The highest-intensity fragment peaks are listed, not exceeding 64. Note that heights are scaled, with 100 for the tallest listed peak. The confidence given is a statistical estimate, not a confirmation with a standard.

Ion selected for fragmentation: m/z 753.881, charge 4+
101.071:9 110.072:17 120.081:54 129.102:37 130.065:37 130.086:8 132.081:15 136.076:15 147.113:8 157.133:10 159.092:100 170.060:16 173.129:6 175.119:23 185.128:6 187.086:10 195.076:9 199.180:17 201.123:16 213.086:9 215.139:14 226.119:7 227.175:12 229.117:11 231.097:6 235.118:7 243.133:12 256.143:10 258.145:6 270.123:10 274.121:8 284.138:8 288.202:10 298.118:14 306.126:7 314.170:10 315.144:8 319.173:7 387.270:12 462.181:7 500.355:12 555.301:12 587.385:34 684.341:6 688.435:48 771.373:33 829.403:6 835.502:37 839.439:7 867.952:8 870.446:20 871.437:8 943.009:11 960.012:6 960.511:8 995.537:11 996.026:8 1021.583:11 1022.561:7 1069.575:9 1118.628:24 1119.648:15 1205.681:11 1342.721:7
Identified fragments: y(1) = 175.119, y(2) = 288.202, y(3) = 387.270, y(4) = 500.355, y(5) = 587.385, y(6) = 688.435, y(7) = 835.502, y(8) = 1021.583, y(9) = 1118.628, y(10) = 1205.681, y(11) = 1342.721, y(14) 2+ = 839.439, y(15) 2+ = 867.952, y(17) 2+ = 960.012, y(18) 2+ = 995.537, b(2) = 229.117, a(2) = 201.123, AL-CO internal = 157.133, AL internal = 185.128, PH internal = 235.118, PW-CO internal = 256.143, PW internal = 284.138, WQ internal = 315.144, WQM(ox) internal = 462.181, imm Q = 101.071, imm H = 110.072, imm F = 120.081, imm W = 159.092, y(17) 2+ M+1 = 960.511
Sequences that fit:
- LDWQM(ox)WFAALGPHTHSPWFTSLVLR, 0.99
Modified residues: oxidation on M5
Formula: C144H202N36O34S
Monoisotopic mass: 3011.4905 Da
Taxon: Homo sapiens
Precursor neutral mass: 3011.495 Da

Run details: Sample: Homo sapiens. Sample conditions: material: fibroblast cells; treatment: interleukin 1-beta; extract: nuclear protein fraction; method: data-dependent LC-MS/MS, Q Exactive, label-free. Peptides were generated by digestion with trypsin. Fragmentation technique: HCD.